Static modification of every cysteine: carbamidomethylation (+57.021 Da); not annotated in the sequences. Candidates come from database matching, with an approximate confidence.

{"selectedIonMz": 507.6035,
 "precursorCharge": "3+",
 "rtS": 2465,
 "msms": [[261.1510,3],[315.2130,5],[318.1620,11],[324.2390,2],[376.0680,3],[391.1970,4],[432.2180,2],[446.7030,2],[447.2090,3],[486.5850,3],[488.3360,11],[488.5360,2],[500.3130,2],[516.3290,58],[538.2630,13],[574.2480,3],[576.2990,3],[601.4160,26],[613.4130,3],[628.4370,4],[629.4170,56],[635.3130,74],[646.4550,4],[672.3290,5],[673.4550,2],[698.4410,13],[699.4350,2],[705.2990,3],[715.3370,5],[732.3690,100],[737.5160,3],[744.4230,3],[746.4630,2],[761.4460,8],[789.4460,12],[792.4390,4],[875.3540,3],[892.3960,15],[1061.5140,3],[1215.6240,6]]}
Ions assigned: 315.2130 is b5^2 | 318.1620 is y5^2 | 391.1970 is y3 | 446.7030 is y7^2 | 488.3360 is a4 | 516.3290 is b4 | 538.2630 is y4 | 601.4160 is a5 | 629.4170 is b5 | 635.3130 is y5 | 715.3370 is y6-17 | 732.3690 is y6 | 761.4460 is a6 | 789.4460 is b6 | 892.3960 is y7
Best hit: RLVFICPPFSER
Probability correct: 99%
Chemical formula: C70H109N19O17S; Precursor mass error: -5.4 ppm; Intensity explained: 82%; Bond coverage: 6 of 11; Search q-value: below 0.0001; Measured neutral mass: 1519.789 Da

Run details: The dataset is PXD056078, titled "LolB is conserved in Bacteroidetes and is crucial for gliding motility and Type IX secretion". In terms of species, the sample is from Flavobacterium johnsoniae. Protease for the digest: trypsin. Mass spectrometer: timsTOF Pro.